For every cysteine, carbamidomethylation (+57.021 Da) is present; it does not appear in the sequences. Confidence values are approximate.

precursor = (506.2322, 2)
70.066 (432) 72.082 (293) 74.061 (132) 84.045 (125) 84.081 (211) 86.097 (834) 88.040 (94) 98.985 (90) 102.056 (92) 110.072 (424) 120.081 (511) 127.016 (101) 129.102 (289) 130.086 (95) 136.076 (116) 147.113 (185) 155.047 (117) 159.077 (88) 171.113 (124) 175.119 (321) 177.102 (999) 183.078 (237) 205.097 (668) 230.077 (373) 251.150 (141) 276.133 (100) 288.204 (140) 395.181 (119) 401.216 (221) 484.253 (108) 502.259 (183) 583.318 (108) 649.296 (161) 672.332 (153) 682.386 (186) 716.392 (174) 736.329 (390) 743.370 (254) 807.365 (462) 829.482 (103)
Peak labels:
175.119,y1
401.216,y3
502.259,y4
649.296,y5
736.329,y6
807.365,y7
205.097,b2
276.133,b3
484.253,y4-H2O
672.332,y6-CH4SO
743.370,y7-CH4SO
395.181,y7-H2O(2+)
177.102,a2
159.077,int. AS
70.066,imm(P)
74.061,imm(T)
84.045,imm(E-H2O)
102.056,imm(E)
120.081,imm(F)
Proposed peptide: GFASM(+15.99)TPER - 0.99
Mods: oxidation on M5; Formula: C42H66N12O15S; Error: +0.7 ppm; Share of listed intensity explained: 55%; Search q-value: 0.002; Neutral mass: 1010.450 Da

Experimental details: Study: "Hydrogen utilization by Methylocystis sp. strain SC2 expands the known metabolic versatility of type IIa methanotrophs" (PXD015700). Sample species: Methylocystis hydrogenophila. Sample details: strain: SC2; material: cells. Proteolysis was carried out with trypsin. Which instrument? Q Exactive.